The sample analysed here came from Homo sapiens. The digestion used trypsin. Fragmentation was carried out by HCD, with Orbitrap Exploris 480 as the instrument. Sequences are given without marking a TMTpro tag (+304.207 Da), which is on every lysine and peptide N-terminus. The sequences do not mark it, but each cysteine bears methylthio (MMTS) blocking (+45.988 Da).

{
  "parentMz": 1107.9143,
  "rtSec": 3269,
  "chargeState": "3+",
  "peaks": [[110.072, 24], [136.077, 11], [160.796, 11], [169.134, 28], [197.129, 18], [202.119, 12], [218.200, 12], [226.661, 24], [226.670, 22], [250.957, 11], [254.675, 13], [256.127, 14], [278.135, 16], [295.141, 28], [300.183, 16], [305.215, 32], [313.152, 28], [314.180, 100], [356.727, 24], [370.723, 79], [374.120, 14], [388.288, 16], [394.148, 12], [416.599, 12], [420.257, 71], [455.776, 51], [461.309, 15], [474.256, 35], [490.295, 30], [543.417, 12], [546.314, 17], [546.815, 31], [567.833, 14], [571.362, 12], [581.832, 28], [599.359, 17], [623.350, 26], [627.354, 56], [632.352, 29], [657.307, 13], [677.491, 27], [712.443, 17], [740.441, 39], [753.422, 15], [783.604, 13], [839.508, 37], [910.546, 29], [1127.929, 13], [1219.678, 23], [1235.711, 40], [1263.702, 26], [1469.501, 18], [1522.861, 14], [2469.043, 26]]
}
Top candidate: RYEPIQATPPPPPLPSQYAQPSQPVTSA (confidence 90%)
Chemical formula: C145[13C]7H234N36[15N]2O45 | Theoretical neutral mass: 3320.7366 Da | From protein: Tight junction protein 1 (TJP1, Q07157) | Species: Homo sapiens
Marked peaks: 136.077 (immonium Y), 278.135 (y3), 305.215 (cleaved tag), 474.256 (y5), 546.314 (b6++), 581.832 (b7++), 623.350 (b8-H2O++), 632.352 (b8++), 753.422 (b3), 1235.711 (a8), 1263.702 (b8)